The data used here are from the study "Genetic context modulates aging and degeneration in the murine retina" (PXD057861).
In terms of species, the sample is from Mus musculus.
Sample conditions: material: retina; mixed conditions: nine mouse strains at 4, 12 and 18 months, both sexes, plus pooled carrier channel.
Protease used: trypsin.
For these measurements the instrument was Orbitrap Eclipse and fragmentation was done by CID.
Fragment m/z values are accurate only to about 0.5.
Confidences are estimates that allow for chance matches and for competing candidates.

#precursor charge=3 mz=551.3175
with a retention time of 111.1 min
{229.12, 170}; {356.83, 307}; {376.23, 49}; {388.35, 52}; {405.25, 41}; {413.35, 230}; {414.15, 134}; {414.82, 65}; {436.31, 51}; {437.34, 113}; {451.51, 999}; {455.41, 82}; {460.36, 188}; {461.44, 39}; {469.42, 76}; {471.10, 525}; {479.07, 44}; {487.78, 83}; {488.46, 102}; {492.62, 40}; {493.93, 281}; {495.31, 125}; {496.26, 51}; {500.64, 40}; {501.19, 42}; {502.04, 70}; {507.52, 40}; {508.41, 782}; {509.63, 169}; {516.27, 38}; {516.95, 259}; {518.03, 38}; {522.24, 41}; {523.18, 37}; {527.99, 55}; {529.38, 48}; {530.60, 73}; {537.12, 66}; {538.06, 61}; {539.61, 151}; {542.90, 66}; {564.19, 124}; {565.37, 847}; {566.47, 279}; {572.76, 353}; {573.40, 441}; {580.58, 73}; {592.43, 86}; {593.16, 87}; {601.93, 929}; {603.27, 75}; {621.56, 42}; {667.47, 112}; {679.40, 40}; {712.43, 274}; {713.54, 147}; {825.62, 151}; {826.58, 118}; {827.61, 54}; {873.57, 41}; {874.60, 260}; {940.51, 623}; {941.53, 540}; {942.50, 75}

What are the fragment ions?
451.51 is y1, 508.41 is y2, 565.37 is y3, 356.83 is y4²⁺, 436.31 is b1, 825.62 is b4, 413.35 is b4²⁺, 572.76 is b7²⁺, 592.43 is b8-H2O²⁺, 471.10 is y6²⁺ or b5²⁺, 712.43 is b3 or y4, 940.51 is y6 or b5, 566.47 is y3 isotope

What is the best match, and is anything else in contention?
[TMTpro]-MLYLDFGGK[TMTpro]
Conf.: confident

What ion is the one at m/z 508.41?
That's y2 at m/z 508.41, in other words the last 2 residues (GK), charge 1+.

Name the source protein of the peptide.
Beta-1-syntrophin (Sntb1, Q99L88), residues 495 to 503.

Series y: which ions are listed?
y1, y2, y3 and y4.